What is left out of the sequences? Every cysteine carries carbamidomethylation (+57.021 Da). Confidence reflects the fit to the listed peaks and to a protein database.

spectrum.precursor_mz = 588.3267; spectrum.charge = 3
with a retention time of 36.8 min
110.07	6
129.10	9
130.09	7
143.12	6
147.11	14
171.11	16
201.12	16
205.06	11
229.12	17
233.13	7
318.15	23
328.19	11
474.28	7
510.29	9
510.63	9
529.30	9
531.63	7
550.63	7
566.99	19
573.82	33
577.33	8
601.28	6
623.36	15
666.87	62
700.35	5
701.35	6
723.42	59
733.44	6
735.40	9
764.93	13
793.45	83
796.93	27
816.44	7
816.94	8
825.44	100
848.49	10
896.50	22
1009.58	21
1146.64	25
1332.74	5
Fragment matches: 147.11 [y1] | 577.33 [y5] | 733.44 [y6] | 896.50 [y7] | 1009.58 [y8] | 1146.64 [y9] | 573.82 [y9²⁺] | 623.36 [y10²⁺] | 1332.74 [y11] | 666.87 [y11²⁺] | 723.42 [y12²⁺] | 796.93 [y13²⁺] | 531.63 [y13³⁺] | 825.44 [y14²⁺] | 550.63 [y14³⁺] | 171.11 [b2] | 318.15 [b3] | 129.10 [y1-H2O] | 130.09 [y1-NH3] | 764.93 [y13-CH4SO²⁺] | 793.45 [y14-CH4SO²⁺] | 816.44 [y14-H2O²⁺] | 816.94 [y14-NH3²⁺] | 143.12 [a2] | 566.99 [precursor-CH4SO³⁺] | 201.12 [int IS] | 205.06 [int GM[Oxidation]] | 110.07 [imm(H)]
Leading candidate: IGM[Oxidation]ISVHLYRPFSVK 0.99
Modified residues: oxidation on M3
Calculated mass: 1761.9600 Da
Precursor error: -1.0 ppm
Matched intensity: 86%
Bonds covered: 11 of 14
Measured neutral mass: 1761.958 Da
Stretches of unproven order: P11-V14

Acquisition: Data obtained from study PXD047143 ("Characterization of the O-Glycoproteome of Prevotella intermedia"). Origin (species): Prevotella intermedia ATCC 25611 = DSM 20706. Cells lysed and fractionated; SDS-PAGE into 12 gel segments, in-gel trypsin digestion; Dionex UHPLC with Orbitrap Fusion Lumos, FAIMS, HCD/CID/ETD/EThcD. Experimental condition: strain: ATCC 25611. Digestion of the proteins employed trypsin. What were the spectra measured on? Orbitrap Fusion Lumos.